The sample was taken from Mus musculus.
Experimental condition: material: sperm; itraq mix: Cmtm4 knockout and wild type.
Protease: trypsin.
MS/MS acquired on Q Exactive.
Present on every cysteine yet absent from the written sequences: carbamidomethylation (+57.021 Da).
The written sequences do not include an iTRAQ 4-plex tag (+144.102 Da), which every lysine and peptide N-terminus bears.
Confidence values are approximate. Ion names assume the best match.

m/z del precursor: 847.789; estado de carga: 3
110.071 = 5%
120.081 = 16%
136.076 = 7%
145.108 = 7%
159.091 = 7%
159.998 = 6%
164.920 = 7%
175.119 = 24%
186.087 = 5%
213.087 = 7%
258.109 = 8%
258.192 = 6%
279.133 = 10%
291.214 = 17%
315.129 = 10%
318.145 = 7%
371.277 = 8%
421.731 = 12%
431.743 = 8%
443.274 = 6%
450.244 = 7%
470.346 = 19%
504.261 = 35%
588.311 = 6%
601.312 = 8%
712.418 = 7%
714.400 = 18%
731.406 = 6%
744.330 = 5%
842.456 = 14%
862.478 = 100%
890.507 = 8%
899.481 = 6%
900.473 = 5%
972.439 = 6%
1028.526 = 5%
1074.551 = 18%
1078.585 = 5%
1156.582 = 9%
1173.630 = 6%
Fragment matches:
* 136.076 = immonium Y
* 145.108 = whole tag
* 175.119 = y(1)
* 186.087 = int(QG)
* 213.087 = int(PD)
* 258.109 = int(GEA)
* 315.129 = int(QGE)
* 318.145 = int(PGY)
* 431.743 = y(8)²⁺
* 504.261 = b(3)
* 601.312 = b(4)
* 714.400 = b(5)
* 842.456 = b(6)
* 862.478 = y(8)
* 899.481 = b(7)
* 1028.526 = b(8)
* 1074.551 = y(10)
* 1156.582 = b(10)
* 1173.630 = y(11)
Top candidate: MVEPIQGEAGVIVPDPGYLTGVR
Confidence: firm, 99%
Modified residues: only the fixed ones | Molecular formula: C111[13C]3H185N28[15N]O34S | Theoretical neutral mass: 2540.3430 Da | Explained intensity: 63% | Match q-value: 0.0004 | From protein: Ornithine aminotransferase, mitochondrial (Oat, P29758) | Residues: 228-250 | Organism: Mus musculus | Specificity: one end was not made by the enzyme | Order taken from the database: M1-E3, A9-G10, V11-I12, P14-D15, P16-V22